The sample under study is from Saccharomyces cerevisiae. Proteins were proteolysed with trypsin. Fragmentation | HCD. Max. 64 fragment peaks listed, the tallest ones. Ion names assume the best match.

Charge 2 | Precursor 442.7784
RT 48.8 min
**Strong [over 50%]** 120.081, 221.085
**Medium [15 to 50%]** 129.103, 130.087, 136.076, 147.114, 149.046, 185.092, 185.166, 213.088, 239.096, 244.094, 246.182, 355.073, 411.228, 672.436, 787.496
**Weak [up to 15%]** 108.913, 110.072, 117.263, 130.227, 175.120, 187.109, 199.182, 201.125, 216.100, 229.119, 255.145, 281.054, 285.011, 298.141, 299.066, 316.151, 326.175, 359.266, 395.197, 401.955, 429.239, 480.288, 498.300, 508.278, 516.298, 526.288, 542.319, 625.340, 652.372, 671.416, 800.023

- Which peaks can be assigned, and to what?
  147.11 y1+ +K; 246.18 y2+ +V; 359.27 y3+ +I; 787.50 y7+; 213.09 b2+ +PD; 326.18 b3+ +L; 526.29 b5+ +SL; 129.10 y1-H2O+; 130.09 y1-NH3+; 395.20 b4-H2O+; 508.28 b5-H2O+; 185.09 a2+; 298.14 internal-DLS-H2O; 316.15 internal-DLS; 429.24 internal-DLSL

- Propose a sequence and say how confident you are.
    PDLSLIVK	very strong, 99%

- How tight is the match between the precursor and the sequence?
  With a calculated m/z of 442.7762, the error comes to +4.9 ppm.

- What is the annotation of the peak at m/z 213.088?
  The ion b2+ accounts for m/z 213.088: the first 2 residues (PD), charge 1+.